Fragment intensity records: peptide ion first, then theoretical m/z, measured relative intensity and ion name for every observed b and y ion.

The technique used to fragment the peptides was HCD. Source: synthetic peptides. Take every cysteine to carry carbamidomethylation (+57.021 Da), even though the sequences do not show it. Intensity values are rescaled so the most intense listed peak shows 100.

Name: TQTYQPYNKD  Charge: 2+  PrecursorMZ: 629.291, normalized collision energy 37
134.045 = 2 [y_1]
230.114 = 96 [b_2]
262.140 = 28 [y_2]
331.161 = 24 [b_3]
376.183 = 39 [y_3]
494.225 = 4 [b_4]
539.246 = 10 [y_4]
636.299 = 100 [y_5]
764.357 = 3 [y_6]
927.421 = 6 [y_7]
1028.468 = 13 [y_8]

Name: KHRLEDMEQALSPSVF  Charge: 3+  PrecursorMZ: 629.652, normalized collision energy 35
166.086 = 100 [y_1]
265.155 = 12 [y_2]
352.187 = 1 [y_3]
390.212 = 2 [b_6++]
422.262 = 2 [b_3]
449.239 = 9 [y_4]
455.732 = 1 [b_7++]
520.253 = 10 [b_8++]
536.271 = 2 [y_5]
584.282 = 34 [b_9++]
619.801 = 85 [b_10++]
664.389 = 3 [b_5]
676.343 = 50 [b_11++]
719.859 = 51 [b_12++]
768.385 = 3 [b_13++]
779.416 = 10 [b_6]
811.901 = 5 [b_14++]
861.436 = 2 [b_15++]
910.456 = 3 [b_7]
1039.499 = 9 [b_8]
1167.557 = 5 [b_9]
1223.561 = 1 [y_11]
1238.595 = 7 [b_10]
1351.679 = 4 [b_11]
1438.711 = 2 [b_12]

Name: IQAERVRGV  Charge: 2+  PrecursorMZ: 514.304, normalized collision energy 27
242.150 = 79 [b_2]
293.693 = 90 [y_5++]
313.187 = 10 [b_3]
393.733 = 13 [y_7++]
427.254 = 100 [b_7++]
430.277 = 15 [y_4]
442.230 = 13 [b_4]
455.764 = 14 [b_8++]
457.762 = 32 [y_8++]
586.378 = 20 [y_5]
598.331 = 13 [b_5]

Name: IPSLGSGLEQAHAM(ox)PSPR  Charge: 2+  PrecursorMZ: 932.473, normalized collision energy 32
175.119 = 17 [y_1]
211.144 = 24 [b_2]
272.172 = 17 [y_2]
298.176 = 45 [b_3]
411.260 = 12 [b_4]
456.257 = 64 [y_4]
468.282 = 6 [b_5]
555.314 = 8 [b_6]
603.292 = 21 [y_5]
612.335 = 12 [b_7]
626.809 = 5 [y_11++]
655.320 = 6 [y_12++]
674.329 = 31 [y_6]
698.836 = 8 [y_13++]
725.419 = 4 [b_8]
727.346 = 17 [y_14++]
783.888 = 21 [y_15++]
811.388 = 27 [y_7]
827.404 = 20 [y_16++]
854.462 = 7 [b_9]
875.931 = 100 [y_17++]
882.425 = 25 [y_8]
982.520 = 6 [b_10]
1010.484 = 20 [y_9]
1053.557 = 8 [b_11]
1139.526 = 25 [y_10]
1190.616 = 12 [b_12]
1252.610 = 5 [y_11]
1261.654 = 12 [b_13]
1309.632 = 17 [y_12]
1396.664 = 8 [y_13]
1408.689 = 7 [b_14]
1453.685 = 25 [y_14]
1653.801 = 17 [y_16]

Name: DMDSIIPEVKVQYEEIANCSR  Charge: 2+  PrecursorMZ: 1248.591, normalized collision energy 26
247.075 = 7 [b_2]
362.102 = 9 [b_3]
449.134 = 37 [b_4]
536.225 = 9 [y_4]
562.218 = 69 [b_5]
607.262 = 16 [y_5]
675.302 = 42 [b_6]
720.346 = 17 [y_6]
849.388 = 10 [y_7]
911.444 = 100 [y_15++]
967.986 = 20 [y_16++]
1000.466 = 10 [b_9]
1068.044 = 13 [y_18++]
1141.494 = 9 [y_9]
1269.553 = 21 [y_10]
1368.621 = 20 [y_11]
1496.716 = 21 [y_12]
1595.785 = 10 [y_13]
1821.880 = 71 [y_15]
1934.964 = 11 [y_16]

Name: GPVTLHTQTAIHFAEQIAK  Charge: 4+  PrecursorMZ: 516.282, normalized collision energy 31
147.113 = 44 [y_1]
155.081 = 17 [b_2]
218.150 = 30 [y_2]
254.150 = 19 [b_3]
303.174 = 5 [b_6++]
331.234 = 11 [y_3]
403.724 = 16 [y_7++]
459.293 = 5 [y_4]
472.253 = 100 [y_8++]
528.795 = 6 [y_9++]
532.283 = 39 [y_14+++]
564.314 = 36 [y_10++]
569.977 = 56 [y_15+++]
588.335 = 17 [y_5]
603.660 = 34 [y_16+++]
605.341 = 5 [b_6]
614.838 = 28 [y_11++]
636.683 = 12 [y_17+++]
659.372 = 45 [y_6]
678.867 = 9 [y_12++]
729.391 = 40 [y_13++]
797.920 = 49 [y_14++]
806.441 = 80 [y_7]
854.462 = 33 [y_15++]
866.444 = 8 [b_16++]
943.500 = 25 [y_8]

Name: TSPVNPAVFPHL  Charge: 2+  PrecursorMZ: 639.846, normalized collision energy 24
132.102 = 1 [y_1]
189.087 = 4 [b_2]
269.161 = 3 [y_2]
286.140 = 1 [b_3]
366.214 = 7 [y_3]
385.208 = 4 [b_4]
390.724 = 1 [y_7++]
447.745 = 3 [y_8++]
497.279 = 1 [y_9++]
499.251 = 6 [b_5]
513.282 = 11 [y_4]
545.806 = 100 [y_10++]
589.322 = 4 [y_11++]
596.304 = 1 [b_6]
612.350 = 2 [y_5]
667.341 = 1 [b_7]
683.388 = 1 [y_6]
766.409 = 3 [b_8]
780.440 = 26 [y_7]
894.483 = 12 [y_8]
913.478 = 1 [b_9]
993.552 = 2 [y_9]
1090.604 = 5 [y_10]